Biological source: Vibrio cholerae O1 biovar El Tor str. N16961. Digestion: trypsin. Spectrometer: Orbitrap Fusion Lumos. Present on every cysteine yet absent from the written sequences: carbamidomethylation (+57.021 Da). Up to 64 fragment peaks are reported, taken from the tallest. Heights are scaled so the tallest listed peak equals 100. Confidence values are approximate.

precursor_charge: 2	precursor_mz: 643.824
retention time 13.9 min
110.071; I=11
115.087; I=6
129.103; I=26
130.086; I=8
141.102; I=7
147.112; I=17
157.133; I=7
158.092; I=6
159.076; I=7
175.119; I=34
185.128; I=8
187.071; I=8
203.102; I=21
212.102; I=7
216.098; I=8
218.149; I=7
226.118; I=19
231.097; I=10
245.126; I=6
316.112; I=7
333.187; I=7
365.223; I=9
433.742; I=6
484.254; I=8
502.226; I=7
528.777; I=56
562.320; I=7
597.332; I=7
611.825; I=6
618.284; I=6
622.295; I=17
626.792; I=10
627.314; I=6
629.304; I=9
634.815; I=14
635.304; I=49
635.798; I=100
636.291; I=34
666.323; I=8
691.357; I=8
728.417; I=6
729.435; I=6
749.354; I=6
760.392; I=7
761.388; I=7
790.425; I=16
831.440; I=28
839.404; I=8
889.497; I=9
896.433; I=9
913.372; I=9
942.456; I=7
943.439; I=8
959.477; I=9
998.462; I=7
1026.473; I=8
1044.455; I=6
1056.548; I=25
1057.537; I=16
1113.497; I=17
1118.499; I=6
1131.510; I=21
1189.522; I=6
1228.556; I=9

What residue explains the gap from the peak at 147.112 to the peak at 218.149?
Taking the difference yields 71.037, in agreement with alanine (A), residue mass 71.037.

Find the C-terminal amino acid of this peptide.
That is lysine (K).

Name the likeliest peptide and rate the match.
TEPQAYIHEAK - very strong

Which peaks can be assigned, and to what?
  528.78 y9(2+)
  635.30 prec-NH3(2+)
  831.44 y7
  129.10 y1-H2O
  1056.55 y9
  203.10 a2
  147.11 y1
  634.82 prec-H2O(2+)
  110.07 Imm-H
  231.10 b2
  959.48 y8
  130.09 y1-NH3
  484.25 y4
  942.46 y8-NH3
  760.39 y6
  218.15 y2
  597.33 y5

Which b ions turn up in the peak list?
b2.